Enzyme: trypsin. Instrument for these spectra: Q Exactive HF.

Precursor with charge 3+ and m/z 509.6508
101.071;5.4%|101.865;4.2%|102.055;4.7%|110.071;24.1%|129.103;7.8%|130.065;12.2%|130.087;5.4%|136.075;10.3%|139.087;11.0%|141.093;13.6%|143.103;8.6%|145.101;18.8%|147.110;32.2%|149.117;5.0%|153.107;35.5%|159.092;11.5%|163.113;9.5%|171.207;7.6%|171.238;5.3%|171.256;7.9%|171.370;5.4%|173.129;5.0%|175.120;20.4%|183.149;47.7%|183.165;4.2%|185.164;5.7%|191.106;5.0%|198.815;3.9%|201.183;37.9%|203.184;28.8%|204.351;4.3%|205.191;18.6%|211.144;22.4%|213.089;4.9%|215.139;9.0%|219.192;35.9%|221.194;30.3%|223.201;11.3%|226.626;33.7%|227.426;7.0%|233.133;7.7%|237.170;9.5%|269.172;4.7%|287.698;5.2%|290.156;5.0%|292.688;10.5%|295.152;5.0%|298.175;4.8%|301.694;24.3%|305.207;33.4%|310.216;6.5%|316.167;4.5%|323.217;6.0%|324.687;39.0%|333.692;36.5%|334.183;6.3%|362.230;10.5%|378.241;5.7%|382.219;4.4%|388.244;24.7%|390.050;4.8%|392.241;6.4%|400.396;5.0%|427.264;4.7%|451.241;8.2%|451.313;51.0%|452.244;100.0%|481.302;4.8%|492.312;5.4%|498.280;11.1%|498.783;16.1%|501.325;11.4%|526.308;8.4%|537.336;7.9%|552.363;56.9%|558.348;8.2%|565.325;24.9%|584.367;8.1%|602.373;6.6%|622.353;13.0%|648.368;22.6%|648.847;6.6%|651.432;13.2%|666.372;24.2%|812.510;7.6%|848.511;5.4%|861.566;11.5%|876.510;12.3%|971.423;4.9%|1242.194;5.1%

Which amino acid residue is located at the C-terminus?
Lysine, i.e. K.

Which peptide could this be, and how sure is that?
[iTRAQ8plex]-M[Oxidation]ITPLVTK[iTRAQ8plex]
Chance of being right: 99%

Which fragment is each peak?
451.31 y1, 552.36 y2, 651.43 y3, 861.57 y5, 452.24 b1, 565.33 b2, 666.37 b3, 876.51 b5, 602.37 b3-CH4SO, 648.37 b3-H2O, 812.51 b5-CH4SO, 537.34 a2, 848.51 a5

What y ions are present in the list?
y1, y2, y3 and y5.

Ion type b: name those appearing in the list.
b1, b2, b3 and b5.

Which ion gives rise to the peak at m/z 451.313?
Peak m/z 451.313 -> y1: the last residue (K), charge 1+.

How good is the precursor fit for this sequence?
The deviation from the calculated m/z of 509.6527 is -3.8 ppm.